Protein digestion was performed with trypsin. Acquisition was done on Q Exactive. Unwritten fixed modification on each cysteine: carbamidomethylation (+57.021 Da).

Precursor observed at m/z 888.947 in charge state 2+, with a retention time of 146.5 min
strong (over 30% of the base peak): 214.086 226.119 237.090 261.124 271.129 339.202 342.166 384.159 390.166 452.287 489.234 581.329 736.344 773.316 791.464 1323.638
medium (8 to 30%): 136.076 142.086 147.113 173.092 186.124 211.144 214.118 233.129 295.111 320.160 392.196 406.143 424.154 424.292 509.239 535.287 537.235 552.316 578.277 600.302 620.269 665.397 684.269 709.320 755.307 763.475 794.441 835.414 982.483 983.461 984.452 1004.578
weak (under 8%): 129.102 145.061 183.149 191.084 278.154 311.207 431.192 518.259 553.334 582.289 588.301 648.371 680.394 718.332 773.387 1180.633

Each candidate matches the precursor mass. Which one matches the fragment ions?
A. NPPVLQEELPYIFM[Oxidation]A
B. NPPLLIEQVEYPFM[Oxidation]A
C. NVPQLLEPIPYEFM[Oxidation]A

C; NVPQLLEPIPYEFM[Oxidation]A. Ion types: b and y; matched: 2 for A, 4 for B and 9 for C.

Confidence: almost certain
Fragment assignments:
imm(Y) 136.076
y2-CH4SO 173.092
a2 186.124
b2 214.118
y2 237.090
y3-CH4SO 320.160
int PQL 339.202
y3 384.159
int PYE 390.166
int EFM[Oxidation]-H2O 406.143
int EFM[Oxidation] 424.154
int PQLL 452.287
b5-NH3 535.287
int PYEF 537.235
b5 552.316
int PQLLE 581.329
int PIPYE 600.302
b6-NH3 648.371
b6 665.397
int PYEFM[Oxidation] 684.269
y6-CH4SO 709.320
y6-H2O 755.307
y6 773.316
b7 794.441
y8 983.461
b9 1004.578